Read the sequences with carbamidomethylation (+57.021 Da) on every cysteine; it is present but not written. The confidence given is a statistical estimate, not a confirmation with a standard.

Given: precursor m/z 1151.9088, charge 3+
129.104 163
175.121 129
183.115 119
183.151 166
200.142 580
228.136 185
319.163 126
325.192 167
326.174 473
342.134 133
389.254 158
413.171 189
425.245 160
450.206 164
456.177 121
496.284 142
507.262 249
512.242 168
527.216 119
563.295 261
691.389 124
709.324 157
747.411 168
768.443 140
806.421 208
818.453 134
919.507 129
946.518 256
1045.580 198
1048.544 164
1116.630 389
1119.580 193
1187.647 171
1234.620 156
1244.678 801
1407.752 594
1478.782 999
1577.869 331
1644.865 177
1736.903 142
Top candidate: YFNGRDLNK[Acetyl]SINPDEAVAYGAAVQAAILMGDK 60% / [Acetyl]-YFNGRDLNKSINPDEAVAYGAAVQAAILMGDK 30%
The doubt is over which residue is modified.
Species: Homo sapiens
Assignments (first sequence):
129.104  y(1)-H2O
200.142  LN-CO internal
228.136  LN internal
319.163  y(3)
325.192  INP internal
342.134  PDE internal
413.171  PDEA internal
450.206  y(4)
456.177  NPDE internal
512.242  PDEAV internal
563.295  y(5)
747.411  y(7)
818.453  y(8)
946.518  y(9)
1045.580  y(10)
1048.544  y(30)^3+
1116.630  y(11)
1187.647  y(12)
1244.678  y(13)
1407.752  y(14)
1478.782  y(15)
1577.869  y(16)

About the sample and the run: The sample under study is from Homo sapiens. Fragmentation type: HCD.